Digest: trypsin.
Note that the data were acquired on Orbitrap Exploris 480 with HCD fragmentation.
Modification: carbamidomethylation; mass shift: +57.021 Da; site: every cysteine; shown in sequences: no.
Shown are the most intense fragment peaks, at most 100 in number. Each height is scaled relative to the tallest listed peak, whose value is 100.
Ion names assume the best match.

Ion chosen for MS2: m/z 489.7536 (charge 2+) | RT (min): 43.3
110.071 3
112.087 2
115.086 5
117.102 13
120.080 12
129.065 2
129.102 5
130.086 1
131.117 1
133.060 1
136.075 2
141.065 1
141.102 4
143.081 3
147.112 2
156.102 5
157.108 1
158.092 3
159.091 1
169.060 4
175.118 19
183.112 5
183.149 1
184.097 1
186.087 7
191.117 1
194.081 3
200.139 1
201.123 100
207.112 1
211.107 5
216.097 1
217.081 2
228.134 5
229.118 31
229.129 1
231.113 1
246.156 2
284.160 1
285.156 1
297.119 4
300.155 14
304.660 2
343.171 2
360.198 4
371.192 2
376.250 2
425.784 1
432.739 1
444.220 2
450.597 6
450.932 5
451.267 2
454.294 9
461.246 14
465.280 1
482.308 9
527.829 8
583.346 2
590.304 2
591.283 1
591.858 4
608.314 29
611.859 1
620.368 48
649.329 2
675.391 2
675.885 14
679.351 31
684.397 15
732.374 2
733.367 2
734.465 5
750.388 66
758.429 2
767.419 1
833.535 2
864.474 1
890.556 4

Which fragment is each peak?
ion	m/z
y1 +R	175.118
y2 +A	246.156
y3 +N	360.198
y4 +T	461.246
y5 +F	608.314
y5++	304.660
y6 +A	679.351
y7 +A	750.388
b2 +DI	229.118
b3 +A	300.155
b4 +A	371.192
y1-H2O	157.108
y1-NH3	158.092
y2-NH3	229.129
y3-NH3	343.171
y4-NH3	444.220
y5-H2O	590.304
y5-NH3	591.283
y7-H2O	732.374
y7-NH3	733.367
b2-H2O	211.107
a2	201.123
int. AA-CO	115.086
int. AA	143.081
int. NA	186.087
int. TN	216.097
immonium R-NH3	112.087
immonium F	120.080

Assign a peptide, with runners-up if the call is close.
1. DIAAFTNAR	99%

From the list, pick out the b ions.
b2, b3 and b4.

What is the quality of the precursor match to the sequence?
Taking 489.7538 as the calculated m/z, the error equals -0.4 ppm.

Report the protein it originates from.
SHSP domain-containing protein (HID58_009057, A0ABQ8DRF7, Brassica napus), residues 46 to 54; number of other genes with the same peptide: 2.

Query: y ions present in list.
y1, y2, y3, y4, y5, y6 and y7.